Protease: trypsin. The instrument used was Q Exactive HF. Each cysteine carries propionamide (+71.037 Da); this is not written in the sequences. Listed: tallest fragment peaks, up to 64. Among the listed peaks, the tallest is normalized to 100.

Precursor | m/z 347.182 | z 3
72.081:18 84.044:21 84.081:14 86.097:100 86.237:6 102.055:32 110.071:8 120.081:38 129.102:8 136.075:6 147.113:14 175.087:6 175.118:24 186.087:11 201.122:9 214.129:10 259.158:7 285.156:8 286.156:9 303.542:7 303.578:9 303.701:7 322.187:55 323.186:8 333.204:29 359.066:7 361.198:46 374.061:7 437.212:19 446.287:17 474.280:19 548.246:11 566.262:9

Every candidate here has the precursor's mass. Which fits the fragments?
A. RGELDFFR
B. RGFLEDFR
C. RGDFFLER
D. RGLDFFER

Answer: B

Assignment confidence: 99%
Peak labels: E-H2O immonium = 84.044, L/I immonium = 86.097, E immonium = 102.055, F immonium = 120.081, y(1) = 175.118, b(2) = 214.129, y(2) = 322.187, a(3) = 333.204, b(3) = 361.198, y(3) = 437.212, a(4) = 446.287, b(4) = 474.280, y(4)-H2O = 548.246, y(4) = 566.262